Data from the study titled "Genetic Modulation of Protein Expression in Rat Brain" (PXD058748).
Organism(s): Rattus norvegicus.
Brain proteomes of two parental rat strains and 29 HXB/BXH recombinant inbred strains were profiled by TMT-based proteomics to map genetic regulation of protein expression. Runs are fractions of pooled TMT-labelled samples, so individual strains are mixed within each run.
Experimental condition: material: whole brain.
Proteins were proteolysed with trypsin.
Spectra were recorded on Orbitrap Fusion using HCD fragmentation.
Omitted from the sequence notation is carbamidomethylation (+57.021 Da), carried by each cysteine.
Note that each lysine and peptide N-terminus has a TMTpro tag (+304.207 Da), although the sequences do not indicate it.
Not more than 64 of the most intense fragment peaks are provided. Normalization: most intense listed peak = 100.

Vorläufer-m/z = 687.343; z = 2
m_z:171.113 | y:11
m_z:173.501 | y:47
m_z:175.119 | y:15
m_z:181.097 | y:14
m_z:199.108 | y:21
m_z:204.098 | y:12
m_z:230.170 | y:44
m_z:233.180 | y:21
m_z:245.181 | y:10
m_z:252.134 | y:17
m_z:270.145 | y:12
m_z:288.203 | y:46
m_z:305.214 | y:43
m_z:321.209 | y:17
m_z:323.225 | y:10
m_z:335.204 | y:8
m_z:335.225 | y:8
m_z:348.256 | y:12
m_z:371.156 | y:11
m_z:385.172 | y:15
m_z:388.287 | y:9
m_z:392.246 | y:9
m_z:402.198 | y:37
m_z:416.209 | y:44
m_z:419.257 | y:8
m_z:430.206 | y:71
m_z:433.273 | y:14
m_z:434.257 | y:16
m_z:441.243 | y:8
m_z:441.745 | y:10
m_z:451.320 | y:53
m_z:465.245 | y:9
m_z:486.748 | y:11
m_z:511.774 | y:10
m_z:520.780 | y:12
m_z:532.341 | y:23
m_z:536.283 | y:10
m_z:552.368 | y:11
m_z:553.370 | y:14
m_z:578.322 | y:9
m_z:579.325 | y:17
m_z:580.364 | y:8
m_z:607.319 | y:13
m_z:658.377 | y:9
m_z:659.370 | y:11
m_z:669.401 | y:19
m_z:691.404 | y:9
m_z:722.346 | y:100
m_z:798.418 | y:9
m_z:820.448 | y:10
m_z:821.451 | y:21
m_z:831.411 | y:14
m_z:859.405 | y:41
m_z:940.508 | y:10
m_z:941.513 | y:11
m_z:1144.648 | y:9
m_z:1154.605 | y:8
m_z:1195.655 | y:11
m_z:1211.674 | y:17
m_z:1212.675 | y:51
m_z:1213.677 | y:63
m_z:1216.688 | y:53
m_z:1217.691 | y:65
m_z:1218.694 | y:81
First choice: CAADHLPTAN
How sure: 0.99
PTMs: only the fixed ones; Cleavages seen: 7 of 9; Protein: Formylglycine-generating enzyme (Sumf1, A6IBK9); Taxon: Rattus norvegicus; Observed mass: 1372.671 Da
Ions assigned:
204.098  y2
252.134  int PTA-H2O
270.145  int PTA
305.214  cleaved tag
385.172  y4-NH3
402.198  y4
430.206  b5++
465.245  b1
486.748  b6++
536.283  b2
579.325  a3
607.319  b3
722.346  b4
831.411  a5
859.405  b5